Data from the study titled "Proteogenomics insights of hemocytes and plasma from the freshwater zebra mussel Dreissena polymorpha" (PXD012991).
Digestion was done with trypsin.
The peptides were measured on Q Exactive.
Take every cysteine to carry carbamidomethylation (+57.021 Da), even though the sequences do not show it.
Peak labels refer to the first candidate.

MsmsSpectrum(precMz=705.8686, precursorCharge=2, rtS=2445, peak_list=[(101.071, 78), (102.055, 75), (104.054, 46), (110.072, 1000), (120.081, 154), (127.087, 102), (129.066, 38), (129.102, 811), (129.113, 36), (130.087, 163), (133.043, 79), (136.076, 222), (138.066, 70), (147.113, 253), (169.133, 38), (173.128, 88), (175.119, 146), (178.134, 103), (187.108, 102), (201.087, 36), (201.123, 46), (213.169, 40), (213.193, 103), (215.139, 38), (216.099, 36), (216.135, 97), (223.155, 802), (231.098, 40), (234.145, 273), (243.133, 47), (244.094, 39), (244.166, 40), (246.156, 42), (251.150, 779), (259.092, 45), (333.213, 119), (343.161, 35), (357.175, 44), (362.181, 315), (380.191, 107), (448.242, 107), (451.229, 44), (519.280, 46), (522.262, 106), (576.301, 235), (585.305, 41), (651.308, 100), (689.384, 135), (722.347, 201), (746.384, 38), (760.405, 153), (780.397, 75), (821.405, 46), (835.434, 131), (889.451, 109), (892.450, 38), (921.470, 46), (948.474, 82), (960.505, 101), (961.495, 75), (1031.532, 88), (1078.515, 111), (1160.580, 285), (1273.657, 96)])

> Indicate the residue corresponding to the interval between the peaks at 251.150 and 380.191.
Gap: 129.041 | Match: glutamate (E) | Residue mass: 129.043

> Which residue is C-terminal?
Lysine, symbol K.

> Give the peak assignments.
101.07,int(GA-CO)
102.06,E immonium
110.07,H immonium
129.07,int(GA)
129.10,y1-H2O
130.09,y1-NH3
147.11,y1
187.11,int(VS)
201.09,int(EA)
215.14,int(LE-CO)
216.14,y2-H2O
223.16,a2
234.15,y2
243.13,int(LE)
244.09,int(GAD)
251.15,b2
333.21,y3
343.16,int(AAEA)
357.18,int(LGAD)
362.18,b3-H2O
380.19,b3
448.24,y4
451.23,b4
519.28,y5
522.26,b5
576.30,y6
651.31,b6
689.38,y7
722.35,b7
835.43,b8
889.45,y9
892.45,b9
960.51,y10
1031.53,y11
1078.52,b11
1160.58,y12
1273.66,y13

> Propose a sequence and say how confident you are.
HLEAAEALGADVSK 0.99

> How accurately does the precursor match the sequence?
Since the calculated m/z is 705.8648, the error works out to +5.4 ppm.

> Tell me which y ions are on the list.
y1, y2, y3, y4, y5, y6, y7, y9, y10, y11, y12 and y13.